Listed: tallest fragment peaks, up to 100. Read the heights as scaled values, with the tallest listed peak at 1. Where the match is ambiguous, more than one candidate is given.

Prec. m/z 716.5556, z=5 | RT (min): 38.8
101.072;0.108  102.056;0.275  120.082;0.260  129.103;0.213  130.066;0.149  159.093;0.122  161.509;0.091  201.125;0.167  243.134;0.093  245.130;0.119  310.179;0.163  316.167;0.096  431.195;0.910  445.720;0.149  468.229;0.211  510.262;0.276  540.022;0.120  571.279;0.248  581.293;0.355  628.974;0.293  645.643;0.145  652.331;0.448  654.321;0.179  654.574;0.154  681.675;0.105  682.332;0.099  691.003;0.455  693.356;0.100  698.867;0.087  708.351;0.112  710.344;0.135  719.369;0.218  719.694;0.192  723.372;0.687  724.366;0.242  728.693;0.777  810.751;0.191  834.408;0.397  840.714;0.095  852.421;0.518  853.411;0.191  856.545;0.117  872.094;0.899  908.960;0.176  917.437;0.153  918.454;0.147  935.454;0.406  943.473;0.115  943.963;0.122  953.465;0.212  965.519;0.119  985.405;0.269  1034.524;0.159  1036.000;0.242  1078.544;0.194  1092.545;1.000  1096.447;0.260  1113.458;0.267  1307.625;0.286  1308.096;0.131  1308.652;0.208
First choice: LWNREHPEIWDRHDWIPFADIEAAAAEYK (very likely, 90%)
Molecular formula: C166H232N44O46
Calculated mass: 3577.7167 Da
Explained intensity: 59%
Cleavages seen: 10 of 28
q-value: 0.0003
Precursor neutral mass: 3577.742 Da
Stretches of unproven order: L1-D14, P17-D20, A26-E27, Y28-K29
Identified fragments:
102.056  immonium E
120.082  immonium F
129.103  y1-H2O
159.093  immonium W
243.134  int. EI
245.130  int. PF
310.179  y2
316.167  int. PFA
431.195  int. PFAD
510.262  y4
581.293  y5
628.974  b14^3
652.331  y6
682.332  b5-NH3
691.003  b15^3
723.372  y7
728.693  b16^3
834.408  y8-H2O
852.421  y8
872.094  b20^3
965.519  y9
1036.000  b15^2
1092.545  b16^2
1307.625  b20^2

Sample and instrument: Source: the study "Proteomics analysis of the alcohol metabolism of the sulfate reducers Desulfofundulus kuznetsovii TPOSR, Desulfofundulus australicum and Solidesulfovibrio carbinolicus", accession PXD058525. Sample details: material: cells; genotype: wild type; treatment: electron donor: ethanol; dose: 20 mM; medium: sulfate basal medium with cobalt and vitamin B12; time: mid-exponential phase. The protein sample was treated with trypsin for digestion. Spectra were recorded on Orbitrap Exploris 480 using HCD fragmentation.